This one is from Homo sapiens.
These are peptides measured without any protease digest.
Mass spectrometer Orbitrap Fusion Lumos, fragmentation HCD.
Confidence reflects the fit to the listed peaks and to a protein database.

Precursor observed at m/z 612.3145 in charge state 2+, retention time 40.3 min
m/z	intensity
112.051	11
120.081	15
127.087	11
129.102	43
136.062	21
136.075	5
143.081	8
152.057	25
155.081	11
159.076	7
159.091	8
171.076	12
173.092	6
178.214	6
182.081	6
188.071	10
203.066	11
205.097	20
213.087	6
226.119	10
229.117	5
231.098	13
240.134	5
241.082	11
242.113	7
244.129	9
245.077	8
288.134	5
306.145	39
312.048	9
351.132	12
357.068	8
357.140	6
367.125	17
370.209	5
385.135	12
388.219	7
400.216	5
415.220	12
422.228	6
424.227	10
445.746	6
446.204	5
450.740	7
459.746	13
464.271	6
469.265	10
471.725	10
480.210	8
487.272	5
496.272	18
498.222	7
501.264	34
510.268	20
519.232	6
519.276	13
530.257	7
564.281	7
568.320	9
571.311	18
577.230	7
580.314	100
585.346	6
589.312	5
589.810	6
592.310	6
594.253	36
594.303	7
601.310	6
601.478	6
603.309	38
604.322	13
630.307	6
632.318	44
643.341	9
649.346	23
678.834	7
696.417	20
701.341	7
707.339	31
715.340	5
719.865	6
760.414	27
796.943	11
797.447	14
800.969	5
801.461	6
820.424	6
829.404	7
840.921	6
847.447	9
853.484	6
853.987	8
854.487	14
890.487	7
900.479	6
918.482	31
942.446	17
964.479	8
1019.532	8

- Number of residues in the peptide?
  Residue count: 10.

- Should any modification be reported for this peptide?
  Yes, report oxidation on M3.

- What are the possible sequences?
  1) RTM(ox)NIKSATW | very high

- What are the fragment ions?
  {"159.091": "imm. W", "205.097": "y1", "288.134": "y2-H2O", "306.145": "y2", "388.219": "KSAT internal", "415.220": "b7-H2O²⁺", "424.227": "b7²⁺", "446.204": "y4-H2O", "450.740": "b8-H2O²⁺", "459.746": "b8²⁺", "501.264": "b9-H2O²⁺", "510.268": "b9²⁺", "519.232": "b4", "568.320": "b5-CH4SO", "580.314": "prec-CH4SO²⁺", "592.310": "y5", "603.309": "prec-H2O²⁺", "604.322": "a5", "632.318": "b5", "696.417": "b6-CH4SO", "760.414": "b6", "847.447": "b7", "854.487": "b8-CH4SO", "890.487": "a8", "900.479": "b8-H2O", "918.482": "b8", "1019.532": "b9"}

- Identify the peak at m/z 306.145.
  m/z: 306.145 | Ion: y2 | Description: the last 2 residues (TW), charge 1+

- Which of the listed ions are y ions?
  y1, y2 and y5.